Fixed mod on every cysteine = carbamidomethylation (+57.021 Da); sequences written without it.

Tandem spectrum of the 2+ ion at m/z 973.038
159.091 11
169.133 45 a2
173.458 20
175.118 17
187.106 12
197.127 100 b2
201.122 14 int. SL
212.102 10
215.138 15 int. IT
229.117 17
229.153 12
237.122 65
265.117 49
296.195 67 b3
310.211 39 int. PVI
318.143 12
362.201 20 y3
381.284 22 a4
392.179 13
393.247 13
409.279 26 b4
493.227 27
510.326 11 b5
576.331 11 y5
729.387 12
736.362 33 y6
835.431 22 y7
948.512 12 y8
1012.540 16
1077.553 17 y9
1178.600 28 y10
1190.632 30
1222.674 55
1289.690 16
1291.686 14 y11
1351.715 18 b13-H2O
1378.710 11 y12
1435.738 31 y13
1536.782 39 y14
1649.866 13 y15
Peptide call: VPVITGSLTELVCTLNTK [0.99]
Elemental formula: C85H149N21O28S
Monoisotopic mass: 1944.0602 Da
Matched intensity: 60%
Cleavages seen: 13 of 17
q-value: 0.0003
Measured neutral mass: 1944.061 Da
Order not shown by the fragments: V1-P2, T14-L15, N16-K18

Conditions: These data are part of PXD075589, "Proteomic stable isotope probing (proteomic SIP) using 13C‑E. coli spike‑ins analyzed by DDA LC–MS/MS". Sample details: organism: mouse gut microbiome with Escherichia coli spike-in; material: feces peptides spiked with E. coli peptides; treatment: 13C-labeled E. coli peptide spike-in; dose: 50 atom% 13C. The protease here was trypsin. Mass spectrometer Orbitrap Fusion, fragmentation HCD.